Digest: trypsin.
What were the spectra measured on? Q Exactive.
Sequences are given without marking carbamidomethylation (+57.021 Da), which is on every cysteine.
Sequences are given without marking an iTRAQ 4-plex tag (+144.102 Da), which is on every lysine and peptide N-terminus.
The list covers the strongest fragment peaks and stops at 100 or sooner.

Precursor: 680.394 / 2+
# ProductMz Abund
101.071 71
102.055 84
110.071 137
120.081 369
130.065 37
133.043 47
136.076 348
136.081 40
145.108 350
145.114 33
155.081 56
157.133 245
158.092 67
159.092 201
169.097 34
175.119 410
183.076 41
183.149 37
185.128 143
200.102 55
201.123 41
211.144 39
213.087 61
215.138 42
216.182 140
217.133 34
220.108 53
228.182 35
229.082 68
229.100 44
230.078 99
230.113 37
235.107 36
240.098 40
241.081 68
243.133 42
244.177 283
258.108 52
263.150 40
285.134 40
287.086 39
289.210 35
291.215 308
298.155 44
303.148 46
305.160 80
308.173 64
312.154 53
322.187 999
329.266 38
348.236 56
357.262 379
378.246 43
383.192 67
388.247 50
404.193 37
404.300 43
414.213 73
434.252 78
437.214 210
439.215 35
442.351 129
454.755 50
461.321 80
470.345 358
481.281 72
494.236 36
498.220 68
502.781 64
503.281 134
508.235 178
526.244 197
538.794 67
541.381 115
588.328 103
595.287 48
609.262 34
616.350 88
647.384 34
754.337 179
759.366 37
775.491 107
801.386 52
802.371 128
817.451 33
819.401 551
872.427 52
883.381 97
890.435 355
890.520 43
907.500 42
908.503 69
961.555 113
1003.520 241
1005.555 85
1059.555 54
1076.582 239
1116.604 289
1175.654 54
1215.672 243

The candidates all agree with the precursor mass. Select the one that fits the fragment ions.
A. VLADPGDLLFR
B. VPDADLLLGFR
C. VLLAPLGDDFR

C
How many b and y ions match? 7 for A, 4 for B and 12 for C.

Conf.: 99%
Interpreted peaks: y1 at 175.119, y2 at 322.187, y3 at 437.214, y5 at 609.262, y7 at 819.401, y8 at 890.435, y9 at 1003.520, y10 at 1116.604, b1 at 244.177, b2 at 357.262, b3 at 470.345, b4 at 541.381, y1-NH3 at 158.092, y2-NH3 at 305.160, y7-H2O at 801.386, y7-NH3 at 802.371, y8-H2O at 872.427, a1 at 216.182, a2 at 329.266, a3 at 442.351, internal-LA-CO at 157.133, internal-AP at 169.097, internal-PL-CO at 183.149, internal-LA at 185.128, internal-PL at 211.144, internal-PLGD at 383.192, internal-PLGDD at 498.220, imm F at 120.081, cleaved tag at 145.108